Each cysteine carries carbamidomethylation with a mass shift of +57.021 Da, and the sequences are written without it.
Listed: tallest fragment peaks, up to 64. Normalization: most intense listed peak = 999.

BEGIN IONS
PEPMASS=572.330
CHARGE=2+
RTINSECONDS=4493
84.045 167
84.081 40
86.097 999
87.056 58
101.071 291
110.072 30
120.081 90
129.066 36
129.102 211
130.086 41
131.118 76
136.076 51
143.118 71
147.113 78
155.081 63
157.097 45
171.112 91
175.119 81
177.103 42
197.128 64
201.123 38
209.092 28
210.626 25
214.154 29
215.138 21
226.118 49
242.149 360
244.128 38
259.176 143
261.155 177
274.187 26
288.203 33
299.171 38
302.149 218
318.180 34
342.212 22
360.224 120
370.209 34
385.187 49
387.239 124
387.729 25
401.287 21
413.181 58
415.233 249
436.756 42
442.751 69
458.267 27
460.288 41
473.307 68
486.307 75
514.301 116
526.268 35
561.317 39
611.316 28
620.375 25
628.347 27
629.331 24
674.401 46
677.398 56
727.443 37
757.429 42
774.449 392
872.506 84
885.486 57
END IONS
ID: AGLQPGFLVNK, probability 0.99
Chemical formula: C53H86N14O14
Calculated mass: 1142.6448 Da
Cleavages seen: 9 of 10
Precursor neutral mass: 1142.645 Da
Interpreted peaks: y1 = 147.11; y2 = 261.16; y3 = 360.22; y4 = 473.31; y5 = 620.38; y6 = 677.40; y7 = 774.45; y7++ = 387.73; b2 = 129.07; b3 = 242.15; b4 = 370.21; y1-H2O = 129.10; y1-NH3 = 130.09; y2-NH3 = 244.13; y3-H2O = 342.21; y7-NH3 = 757.43; y8-NH3 = 885.49; a2 = 101.07; a3 = 214.15; int GL-CO = 143.12; int PG = 155.08; int GL = 171.11; int QP = 226.12; int GLQ = 299.17; int PGF = 302.15; int GFL = 318.18; int PGFL = 415.23; int PGFLV = 514.30; int PGFLVN = 628.35; immonium Q-NH3 = 84.05; immonium K-NH3 = 84.08; immonium L/I = 86.10; immonium N = 87.06; immonium F = 120.08

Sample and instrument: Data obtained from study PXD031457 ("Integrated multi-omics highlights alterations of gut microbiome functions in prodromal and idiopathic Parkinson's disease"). Sample conditions: organism: human gut metagenome; material: feces. The digest was prepared with trypsin. Mass spectrometer: Q Exactive HF.